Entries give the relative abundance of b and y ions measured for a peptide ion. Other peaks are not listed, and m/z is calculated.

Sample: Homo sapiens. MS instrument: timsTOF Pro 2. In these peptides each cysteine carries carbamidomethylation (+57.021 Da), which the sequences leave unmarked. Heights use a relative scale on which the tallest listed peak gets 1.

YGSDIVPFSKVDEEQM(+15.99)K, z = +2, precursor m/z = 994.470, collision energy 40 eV
-----
422.21 | 0.936 y3
423.15 | 0.936 b4
635.30 | 0.726 b6
680.29 | 0.968 y5
795.32 | 1.000 y6
1094.55 | 0.452 b10
1109.51 | 0.468 y9
1308.65 | 0.677 b12
1353.64 | 0.516 y11
1452.70 | 0.500 y12
-----

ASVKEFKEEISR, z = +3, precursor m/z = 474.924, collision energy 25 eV
-----
375.24 | 0.427 y3
460.25 | 0.778 b8^2
504.28 | 0.581 y4
515.28 | 1.000 b5
519.27 | 0.769 y8^2
583.31 | 0.684 y9^2
632.85 | 0.504 y10^2
633.32 | 0.453 y5
662.35 | 0.658 b6
676.36 | 0.504 y11^2
761.42 | 0.179 y6
908.48 | 0.624 y7
1037.53 | 0.479 y8
-----

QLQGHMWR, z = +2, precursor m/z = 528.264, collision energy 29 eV
-----
361.20 | 0.292 y2
370.21 | 0.132 b3
427.23 | 0.117 b4
492.24 | 0.409 y3
564.29 | 0.057 b5
629.30 | 0.354 y4
686.32 | 0.505 y5
695.33 | 0.172 b6
814.38 | 1.000 y6
881.41 | 0.134 b7
927.46 | 0.074 y7
-----

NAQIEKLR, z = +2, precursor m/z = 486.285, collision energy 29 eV
-----
416.30 | 0.194 y3
556.27 | 0.296 b5
658.42 | 0.329 y5
786.48 | 1.000 y6
797.45 | 0.125 b7
-----

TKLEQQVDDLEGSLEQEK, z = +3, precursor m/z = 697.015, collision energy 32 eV
-----
230.15 | 0.074 b2
343.23 | 0.183 b3
364.70 | 0.287 b6^2
404.21 | 0.180 y3
414.23 | 0.139 b7^2
472.28 | 0.207 b4
516.76 | 0.210 y9^2
529.26 | 0.186 b9^2
533.26 | 0.225 y4
574.28 | 0.163 y10^2
585.80 | 0.163 b10^2
600.34 | 0.133 b5
631.79 | 0.210 y11^2
646.34 | 0.151 y5
650.33 | 0.231 b11^2
678.84 | 0.331 b12^2
722.35 | 0.080 b13^2
728.39 | 0.095 b6
733.37 | 0.062 y6
778.89 | 0.148 b14^2
790.39 | 1.000 y7
809.38 | 0.172 y14^2
827.46 | 0.204 b7
843.42 | 0.169 b15^2
907.44 | 0.157 b16^2
919.44 | 0.166 y8
930.45 | 0.139 y16^2
942.49 | 0.062 b8
994.49 | 0.145 y17^2
1032.52 | 0.163 y9
1057.52 | 0.453 b9
1147.55 | 0.068 y10
1170.60 | 0.139 b10
1262.57 | 0.071 y11
-----

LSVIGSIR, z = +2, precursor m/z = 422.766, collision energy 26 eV
-----
288.20 | 0.094 y2
300.19 | 0.056 b3
375.24 | 0.069 y3
432.26 | 0.518 y4
545.34 | 1.000 y5
557.33 | 0.078 b6
644.41 | 0.542 y6
731.44 | 0.727 y7
-----

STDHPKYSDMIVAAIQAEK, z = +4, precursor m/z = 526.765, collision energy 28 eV
-----
276.16 | 0.238 y2
330.19 | 0.500 y6^2
347.19 | 0.205 y3
475.25 | 0.394 y4
581.75 | 0.918 b10^2
588.34 | 0.410 y5
638.29 | 1.000 b11^2
659.37 | 0.213 y6
666.32 | 0.238 b6
687.82 | 0.549 b12^2
723.34 | 0.484 b13^2
730.41 | 0.926 y7
829.48 | 0.484 y8
1031.44 | 0.188 b9
1162.48 | 0.385 b10
-----

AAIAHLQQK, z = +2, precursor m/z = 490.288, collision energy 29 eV
-----
327.20 | 0.472 b4
403.23 | 0.444 y3
464.26 | 0.444 b5
516.31 | 0.753 y4
577.35 | 0.366 b6
653.37 | 1.000 y5
705.40 | 0.338 b7
724.41 | 0.641 y6
833.46 | 0.169 b8
837.49 | 0.563 y7
-----

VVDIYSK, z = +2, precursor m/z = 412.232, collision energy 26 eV
-----
234.14 | 0.340 y2
314.17 | 0.336 b3
397.21 | 0.444 y3
510.29 | 0.292 y4
590.32 | 0.040 b5
625.32 | 1.000 y5
677.35 | 0.148 b6
724.39 | 0.568 y6
-----